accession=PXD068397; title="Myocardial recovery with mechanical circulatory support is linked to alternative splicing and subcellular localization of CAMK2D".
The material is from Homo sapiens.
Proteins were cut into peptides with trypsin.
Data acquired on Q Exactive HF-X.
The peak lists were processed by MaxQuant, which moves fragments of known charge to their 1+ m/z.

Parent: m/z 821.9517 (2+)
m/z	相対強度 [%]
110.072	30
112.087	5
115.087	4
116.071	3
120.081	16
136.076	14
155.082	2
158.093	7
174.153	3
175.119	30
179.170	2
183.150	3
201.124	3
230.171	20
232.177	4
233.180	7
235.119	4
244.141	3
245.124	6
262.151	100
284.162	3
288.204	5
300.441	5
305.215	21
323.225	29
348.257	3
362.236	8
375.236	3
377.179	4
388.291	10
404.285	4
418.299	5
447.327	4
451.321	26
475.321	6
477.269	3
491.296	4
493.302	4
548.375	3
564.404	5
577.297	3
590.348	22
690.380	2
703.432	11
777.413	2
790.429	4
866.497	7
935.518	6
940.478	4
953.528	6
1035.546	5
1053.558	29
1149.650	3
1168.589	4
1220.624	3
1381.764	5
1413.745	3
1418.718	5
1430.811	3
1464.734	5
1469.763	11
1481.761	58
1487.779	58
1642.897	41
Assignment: [TMTpro]-GIDIYSLTVDSR
P(correct): 99%
Modified residues: a TMTpro tag on the N-terminus | Elemental formula: C66[13C]7H120N16[15N]2O24 | Error: -0.6 ppm | Intensity explained: 51% | Backbone bonds with an ion: 10 of 11 | Protein: Inter-alpha-trypsin inhibitor heavy chain H4 (ITIH4, Q14624) | Neutral mass: 1641.889 Da | Order taken from the database: T8-V9
Assigned peaks: 112.087 is immonium R-NH3, 136.076 is immonium Y, 158.093 is y1-NH3, 175.119 is y1, 201.124 is int SL, 244.141 is y2-H2O, 245.124 is y2-NH3, 262.151 is y2, 305.215 is intact tag, 362.236 is b1, 377.179 is y3, 447.327 is a2, 475.321 is b2, 477.269 is int IYSL, 577.297 is y5, 590.348 is b3, 690.380 is y6, 703.432 is b4, 777.413 is y7, 866.497 is b5, 935.518 is b6-H2O, 940.478 is y8, 953.528 is b6, 1035.546 is y9-H2O, 1053.558 is y9, 1149.650 is b8-H2O, 1168.589 is y10, 1381.764 is b10, 1642.897 is p